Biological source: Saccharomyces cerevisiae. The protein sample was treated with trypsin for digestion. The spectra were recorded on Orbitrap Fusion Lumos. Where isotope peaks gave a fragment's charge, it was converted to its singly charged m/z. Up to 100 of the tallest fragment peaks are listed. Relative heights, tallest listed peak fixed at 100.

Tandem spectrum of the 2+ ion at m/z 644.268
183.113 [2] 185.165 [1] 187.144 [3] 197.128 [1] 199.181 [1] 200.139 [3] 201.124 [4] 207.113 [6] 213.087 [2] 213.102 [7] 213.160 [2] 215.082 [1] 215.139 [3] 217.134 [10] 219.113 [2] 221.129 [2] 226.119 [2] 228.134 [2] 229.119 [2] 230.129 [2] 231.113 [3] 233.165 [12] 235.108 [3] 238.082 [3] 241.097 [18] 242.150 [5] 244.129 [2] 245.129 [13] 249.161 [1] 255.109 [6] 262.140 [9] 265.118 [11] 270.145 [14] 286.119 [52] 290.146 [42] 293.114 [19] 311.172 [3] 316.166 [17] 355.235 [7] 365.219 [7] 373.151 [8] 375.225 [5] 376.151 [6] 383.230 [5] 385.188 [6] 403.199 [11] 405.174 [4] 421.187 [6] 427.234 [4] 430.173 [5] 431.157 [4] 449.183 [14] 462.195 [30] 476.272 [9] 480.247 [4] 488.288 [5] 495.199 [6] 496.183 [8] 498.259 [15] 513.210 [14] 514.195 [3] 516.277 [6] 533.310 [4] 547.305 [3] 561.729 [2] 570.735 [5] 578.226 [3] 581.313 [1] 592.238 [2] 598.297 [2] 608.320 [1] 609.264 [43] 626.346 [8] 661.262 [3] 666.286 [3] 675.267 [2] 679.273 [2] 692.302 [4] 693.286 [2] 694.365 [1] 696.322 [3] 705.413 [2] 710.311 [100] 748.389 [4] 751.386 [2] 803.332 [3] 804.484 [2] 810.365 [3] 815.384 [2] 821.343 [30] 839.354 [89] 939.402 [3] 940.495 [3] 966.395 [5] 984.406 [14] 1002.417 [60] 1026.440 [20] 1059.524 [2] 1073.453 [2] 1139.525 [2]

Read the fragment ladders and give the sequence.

The neutral mass is 1286.521 Da for the 2+ precursor at m/z 644.268.

y series from the C-terminal end, starting value H2O + H+ (19.018):
y2 290.146: +271.128 = a mass that would fit D + R
y3 405.174: +115.028 = D
y4 462.195: +57.021 = G
y5 609.264: +147.069 = F
y6 710.311: +101.047 = T
y7 839.354: +129.043 = E
y8 1002.417: +163.063 = Y
y9 1073.453: +71.036 = A
Beyond the last y ion, up to the whole peptide (MH+): 214.08 = W with the terminal +27.99

b series read N-terminus first; origin at a proton (1.007):
b1 215.082: +214.075 = W with the terminal +27.99
b2 286.119: +71.037 = A
b3 449.183: +163.064 = Y
b4 578.226: +129.043 = E
b5 679.273: +101.047 = T

These steps get as far as (+27.99)-WAYETFGD[gap 271.128], leaving the gaps open.

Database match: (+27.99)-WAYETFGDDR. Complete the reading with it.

271.128: DR, 271.128 by calculation
The peptide's calculated mass is 1286.520 Da.

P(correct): 90%
Identified fragments: 207.11 = internal AY-CO | 215.08 = b1 | 235.11 = internal AY | 265.12 = internal YE-CO | 286.12 = b2 | 290.15 = y2 | 293.11 = internal YE | 405.17 = y3 | 421.19 = a3 | 449.18 = b3 | 462.20 = y4 | 578.23 = b4 | 592.24 = y5-NH3 | 609.26 = y5 | 661.26 = b5-H2O | 679.27 = b5 | 692.30 = y6-H2O | 693.29 = y6-NH3 | 710.31 = y6 | 821.34 = y7-H2O | 839.35 = y7 | 984.41 = y8-H2O | 1002.42 = y8 | 1073.45 = y9